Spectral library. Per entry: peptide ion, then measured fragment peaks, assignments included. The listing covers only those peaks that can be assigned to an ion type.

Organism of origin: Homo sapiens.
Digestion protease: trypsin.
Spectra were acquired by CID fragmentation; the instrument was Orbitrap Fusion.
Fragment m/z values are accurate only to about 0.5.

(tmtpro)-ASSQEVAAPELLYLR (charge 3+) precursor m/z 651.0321
451.3 (I=22) <y3+>
452.4 (I=34) <y7++>
488.0 (I=9) <y8++>
489.4 (I=100) <b7++>
523.4 (I=3) <y9++>
524.9 (I=83) <b8++>
550.4 (I=3) <b3+>
637.5 (I=6) <y11++>
678.4 (I=3) <b4+>
694.6 (I=12) <b11++>
750.8 (I=20) <b12++>
807.5 (I=11) <b5+>
832.6 (I=7) <b13++>
903.6 (I=52) <y7+>
904.6 (I=30) <y7+ M+1>
974.6 (I=18) <y8+>
975.6 (I=7) <y8+ M+1>
977.6 (I=3) <b7+>
1045.6 (I=13) <y9+>
1046.6 (I=8) <y9+ M+1>
1048.7 (I=12) <b8+>
1049.6 (I=5) <b8+ M+1>
How sure: high, 99%

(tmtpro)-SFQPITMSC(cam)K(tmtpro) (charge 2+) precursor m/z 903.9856
392.3 (I=11) <b1+>
451.4 (I=10) <y1+>
511.3 (I=4) <a2+>
539.3 (I=14) <b2+>
611.4 (I=10) <y2+>
639.4 (I=11) <a3+>
667.4 (I=72) <b3+>
668.4 (I=11) <b3+ M+1>
698.4 (I=29) <y3+>
699.4 (I=5) <y3+ M+1>
829.4 (I=15) <y4+>
830.5 (I=6) <y4+ M+1>
877.5 (I=26) <b5+>
878.6 (I=7) <b5+ M+1>
894.9 (I=12) <precursor-H2O++>
930.5 (I=32) <y5+>
931.5 (I=7) <y5+ M+1>
960.6 (I=4) <b6-H2O+>
978.6 (I=15) <b6+>
979.7 (I=5) <b6+ M+1>
1043.6 (I=5) <y6+>
1091.7 (I=9) <b7-H2O+>
1109.7 (I=11) <b7+>
1140.7 (I=100) <y7+>
1141.7 (I=35) <y7+ M+1>
1196.7 (I=7) <b8+>
1251.7 (I=8) <y8-NH3+>
1268.8 (I=15) <y8+>
1269.9 (I=11) <y8+ M+1>
1356.7 (I=4) <b9+>
1415.8 (I=14) <y9+>
1416.7 (I=6) <y9+ M+1>
How sure: high, 99%

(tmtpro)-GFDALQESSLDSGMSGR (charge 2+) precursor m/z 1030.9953
594.3 (I=100) <y6+>
595.2 (I=11) <y6+ M+1>
624.4 (I=79) <b3+>
625.3 (I=8) <b3+ M+1>
684.0 (I=8) <y13++>
695.4 (I=16) <b4+>
709.3 (I=9) <y7+>
808.4 (I=29) <b5+>
809.6 (I=10) <b5+ M+1>
822.4 (I=8) <y8+>
909.5 (I=8) <y9+>
936.5 (I=23) <b6+>
996.5 (I=39) <y10+>
997.4 (I=12) <y10+ M+1>
1022.2 (I=33) <precursor-H2O++>
1065.6 (I=40) <b7+>
1125.6 (I=17) <y11+>
1126.6 (I=7) <y11+ M+1>
1135.8 (I=7) <b8-NH3+>
1152.7 (I=11) <b8+>
1239.6 (I=12) <b9+>
1253.6 (I=19) <y12+>
1254.6 (I=11) <y12+ M+1>
1352.7 (I=8) <b10+>
1366.7 (I=14) <y13+>
1419.7 (I=9) <y14-H2O+>
1437.8 (I=100) <y14+>
1438.8 (I=31) <y14+ M+1>
1467.8 (I=93) <b11+>
1468.7 (I=31) <b11+ M+1>
How sure: high, 99%

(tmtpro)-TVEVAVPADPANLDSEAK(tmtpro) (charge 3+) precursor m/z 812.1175
402.9 (I=14) <b5++>
451.3 (I=22) <y1+>
522.4 (I=24) <y2+>
523.4 (I=5) <y2+ M+1>
625.1 (I=14) <y9++>
634.5 (I=9) <b3+>
635.4 (I=3) <b3+ M+1>
651.5 (I=5) <y3+>
682.5 (I=5) <y10++>
733.5 (I=6) <b4+>
738.5 (I=5) <y4+>
739.5 (I=2) <y4+ M+1>
766.6 (I=100) <y12++>
791.7 (I=32) <b13++>
804.5 (I=11) <b5+>
805.5 (I=3) <b5+ M+1>
835.5 (I=3) <y5-H2O+>
853.5 (I=11) <y5+>
854.5 (I=4) <y5+ M+1>
903.6 (I=98) <b6+>
904.6 (I=38) <b6+ M+1>
966.6 (I=2) <y6+>
992.6 (I=10) <b17++>
1071.6 (I=3) <b8+>
1186.7 (I=7) <b9+>
1187.7 (I=5) <b9+ M+1>
1248.8 (I=7) <y9+>
1249.7 (I=3) <y9+ M+1>
1531.9 (I=12) <y12+>
1532.8 (I=9) <y12+ M+1>
How sure: high, 99%

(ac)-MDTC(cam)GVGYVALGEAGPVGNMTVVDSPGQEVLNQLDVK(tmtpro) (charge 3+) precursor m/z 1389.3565
451.3 (I=12) <y1+>
550.4 (I=13) <y2+>
665.4 (I=15) <y3+>
706.3 (I=17) <b6+>
822.8 (I=18) <y12++>
866.2 (I=18) <y13++>
923.6 (I=16) <y14++>
926.4 (I=19) <b8+>
927.4 (I=9) <b8+ M+1>
973.0 (I=25) <y15++>
1020.7 (I=13) <y6+>
1021.6 (I=7) <y6+ M+1>
1025.5 (I=19) <b9+>
1026.4 (I=13) <b9+ M+1>
1073.3 (I=9) <y17++>
1096.5 (I=26) <b10+>
1097.5 (I=19) <b10+ M+1>
1133.8 (I=16) <y7+>
1195.8 (I=7) <y19++>
1209.6 (I=24) <b11+>
1210.6 (I=18) <b11+ M+1>
1322.5 (I=49) <y22++>
1351.0 (I=100) <y23++>
1466.7 (I=12) <b14+>
1467.7 (I=17) <b29++>
1479.6 (I=62) <y26++>
1571.6 (I=41) <y28++>
1621.3 (I=15) <y29++>
1621.9 (I=11) <b32-H2O++>
1730.9 (I=15) <y31++ or y13+>
How sure: high, 99%